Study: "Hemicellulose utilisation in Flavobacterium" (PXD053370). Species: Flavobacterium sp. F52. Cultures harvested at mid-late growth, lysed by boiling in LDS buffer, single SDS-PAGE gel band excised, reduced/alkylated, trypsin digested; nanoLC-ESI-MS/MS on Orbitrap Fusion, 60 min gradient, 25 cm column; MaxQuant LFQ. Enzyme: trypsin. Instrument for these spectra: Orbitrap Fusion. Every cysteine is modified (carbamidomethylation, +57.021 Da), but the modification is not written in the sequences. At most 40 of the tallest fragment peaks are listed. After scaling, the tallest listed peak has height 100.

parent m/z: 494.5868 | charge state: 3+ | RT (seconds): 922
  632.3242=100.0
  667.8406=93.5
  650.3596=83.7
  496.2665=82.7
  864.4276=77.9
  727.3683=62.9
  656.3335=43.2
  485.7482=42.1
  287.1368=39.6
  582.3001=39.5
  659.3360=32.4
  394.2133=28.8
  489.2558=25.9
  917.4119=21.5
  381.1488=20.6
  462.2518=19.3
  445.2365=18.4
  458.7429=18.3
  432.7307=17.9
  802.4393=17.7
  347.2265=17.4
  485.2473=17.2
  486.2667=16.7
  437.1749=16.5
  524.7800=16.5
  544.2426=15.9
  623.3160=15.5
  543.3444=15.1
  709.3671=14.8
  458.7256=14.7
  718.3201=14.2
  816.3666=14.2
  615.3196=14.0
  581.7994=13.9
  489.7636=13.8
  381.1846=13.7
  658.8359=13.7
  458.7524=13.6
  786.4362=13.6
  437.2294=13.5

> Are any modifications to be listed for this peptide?
Negative.

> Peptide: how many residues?
14 residues long.

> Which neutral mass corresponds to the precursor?
(m/z − 1.00728) × 3 = 1480.739 Da.

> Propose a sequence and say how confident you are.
{"FATNALHAGHDVTK": 0.99}

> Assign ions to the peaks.
347.2265	y3
381.1488	AGHD internal
462.2518	y4
489.2558	y9²⁺
524.7800	y10²⁺
581.7994	y11²⁺
623.3160	y12-H2O²⁺
632.3242	y12²⁺
656.3335	y6
658.8359	y13-H2O²⁺
667.8406	y13²⁺
727.3683	y7
864.4276	y8

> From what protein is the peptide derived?
Methionine gamma-lyase (mdeA, A0AAC9GHG5, Flavobacterium anhuiense), residues 6 to 19 (shared; other genes: 2).

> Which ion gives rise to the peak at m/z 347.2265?
The peak at m/z 347.2265 is the ion y3, which here means the last 3 residues (VTK), charge 1+.